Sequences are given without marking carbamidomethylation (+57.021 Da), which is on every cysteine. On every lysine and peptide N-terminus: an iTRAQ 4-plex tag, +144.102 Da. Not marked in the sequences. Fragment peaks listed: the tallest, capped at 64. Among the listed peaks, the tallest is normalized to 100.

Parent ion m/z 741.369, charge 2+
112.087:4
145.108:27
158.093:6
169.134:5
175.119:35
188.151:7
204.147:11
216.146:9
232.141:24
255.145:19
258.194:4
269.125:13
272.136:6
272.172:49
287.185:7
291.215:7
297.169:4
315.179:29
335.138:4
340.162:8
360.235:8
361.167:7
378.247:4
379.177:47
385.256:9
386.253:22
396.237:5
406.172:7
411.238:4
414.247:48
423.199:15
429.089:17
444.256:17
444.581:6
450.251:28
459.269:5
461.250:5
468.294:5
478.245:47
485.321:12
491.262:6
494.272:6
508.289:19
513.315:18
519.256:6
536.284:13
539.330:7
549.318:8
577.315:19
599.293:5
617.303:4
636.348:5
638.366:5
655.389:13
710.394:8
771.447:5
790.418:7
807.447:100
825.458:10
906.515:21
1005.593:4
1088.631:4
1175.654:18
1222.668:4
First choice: SM[Oxidation]VVPGNAT[Phospho]IPR - 0.99
Modified residues: oxidation on M2 and phosphorylation on T9 | Molecular formula: C57[13C]3H105N17[15N]O21PS | Monoisotopic mass: 1480.7231 Da | Explained intensity: 66% | Bonds covered: 7 of 11 | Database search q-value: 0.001 | Protein match: Sickle tail protein homolog (KIAA1217, Q5T5P2) | Residues: 337-348 | Precursor neutral mass: 1480.723 Da | Order not fixed by the main ion series: P5-T9
Fragment ions:
* 175.119 = y1+
* 272.172 = y2+
* 385.256 = y3+
* 232.141 = b1+
* 379.177 = b2+
* 478.245 = b3+
* 577.315 = b4+
* 158.093 = y1-NH3+
* 255.145 = y2-NH3+
* 468.294 = y4-H3PO4+
* 539.330 = y5-H3PO4+
* 710.394 = y7-H3PO4+
* 807.447 = y8-H3PO4+
* 906.515 = y9-H3PO4+
* 1005.593 = y10-H3PO4+
* 315.179 = b2-CH4SO+
* 361.167 = b2-H2O+
* 414.247 = b3-CH4SO+
* 513.315 = b4-CH4SO+
* 204.147 = a1+
* 450.251 = a3+
* 549.318 = a4+
* 269.125 = int. PGN
* 340.162 = int. PGNA
* 112.087 = imm. R-NH3
* 145.108 = cleaved tag

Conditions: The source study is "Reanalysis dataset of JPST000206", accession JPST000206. Taxon: Homo sapiens. IMAC phosphopeptide enrichment, iTRAQ labelling (metastatic 116/117, parent 114/115), SCX fractionation, reversed-phase LC-MS/MS on LTQ Orbitrap Velos with HCD or CID fragmentation. Conditions of this sample: strain: HCT116; material: cells; extract: IMAC phosphopeptide enrichment; itraq mix: metastatic clone (116, 117) and non-metastatic parent clone (114, 115). Peptides were generated by digestion with trypsin. Measurements were performed with LTQ Orbitrap Velos as the instrument.